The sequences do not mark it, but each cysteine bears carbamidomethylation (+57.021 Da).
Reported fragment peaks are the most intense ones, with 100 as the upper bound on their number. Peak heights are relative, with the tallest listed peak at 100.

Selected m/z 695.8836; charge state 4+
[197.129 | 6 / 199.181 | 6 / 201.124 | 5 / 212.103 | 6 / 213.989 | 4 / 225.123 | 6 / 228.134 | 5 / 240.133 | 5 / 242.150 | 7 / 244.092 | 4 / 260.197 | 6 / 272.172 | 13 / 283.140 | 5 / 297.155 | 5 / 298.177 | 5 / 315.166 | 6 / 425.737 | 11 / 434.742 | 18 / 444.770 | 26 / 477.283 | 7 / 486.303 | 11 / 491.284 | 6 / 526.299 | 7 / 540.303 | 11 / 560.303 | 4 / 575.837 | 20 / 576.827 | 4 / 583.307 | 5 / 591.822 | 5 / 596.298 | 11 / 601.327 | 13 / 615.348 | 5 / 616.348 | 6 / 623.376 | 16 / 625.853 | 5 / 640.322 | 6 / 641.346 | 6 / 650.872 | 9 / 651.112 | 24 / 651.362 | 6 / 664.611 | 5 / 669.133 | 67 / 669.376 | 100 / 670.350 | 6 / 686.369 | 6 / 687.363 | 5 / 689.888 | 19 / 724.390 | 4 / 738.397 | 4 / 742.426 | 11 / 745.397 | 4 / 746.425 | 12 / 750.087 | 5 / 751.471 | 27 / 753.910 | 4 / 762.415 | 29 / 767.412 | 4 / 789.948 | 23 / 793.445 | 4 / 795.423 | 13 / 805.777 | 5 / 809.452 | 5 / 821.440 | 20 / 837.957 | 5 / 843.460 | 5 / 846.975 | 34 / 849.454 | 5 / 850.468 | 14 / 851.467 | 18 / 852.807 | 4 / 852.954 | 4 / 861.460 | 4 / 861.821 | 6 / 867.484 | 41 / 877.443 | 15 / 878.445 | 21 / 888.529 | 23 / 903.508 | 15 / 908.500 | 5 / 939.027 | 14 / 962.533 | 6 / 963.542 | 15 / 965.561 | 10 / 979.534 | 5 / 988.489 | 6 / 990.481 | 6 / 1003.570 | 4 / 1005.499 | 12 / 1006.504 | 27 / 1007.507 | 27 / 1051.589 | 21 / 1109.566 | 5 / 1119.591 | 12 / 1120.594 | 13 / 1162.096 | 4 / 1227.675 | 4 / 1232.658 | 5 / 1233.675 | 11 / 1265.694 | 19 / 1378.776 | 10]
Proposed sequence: [+43.0058]-M[+15.9949]LTELEKALNSIIDVYHKYSLIK
How sure: near certain, 99%
Modifications: carbamylation on the N-terminus and oxidation on M1
Chemical formula: C126H206N30O38S
Intensity explained: 29%
Protein: Protein S100-A8 (S100A8, P05109)
Location: 1-23
Neutral mass: 2779.505 Da
Residues the ladder does not order: M1-K7, Y19-L21, I22-K23
Peak labels: 260.197: y2 | 623.376: y5 | 751.471: y6 | 888.529: y7 | 444.770: y7^2 | 1051.589: y8 | 526.299: y8^2 | 575.837: y9^2 | 1265.694: y10 | 1378.776: y11 | 689.888: y11^2 | 746.425: y12^2 | 789.948: y13^2 | 846.975: y14^2 | 903.508: y15^2 | 939.027: y16^2 | 837.957: y14-18^2 | 240.133: b2-64 | 583.307: b5-64 | 1006.504: b17-18^2 | 297.155: int(LNS-18) | 315.166: int(LNS)

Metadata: The sample was sourced from Homo sapiens. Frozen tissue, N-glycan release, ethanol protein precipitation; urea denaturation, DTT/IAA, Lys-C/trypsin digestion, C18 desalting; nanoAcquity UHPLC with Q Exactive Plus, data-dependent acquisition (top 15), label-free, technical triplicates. The sample: material: lung tissue; clinical group: adjacent non-malignant lung tissue; method: nanoLC-MS/MS, Q Exactive Plus, data-dependent, label-free. The peptides come from proteins digested with trypsin. These are HCD spectra.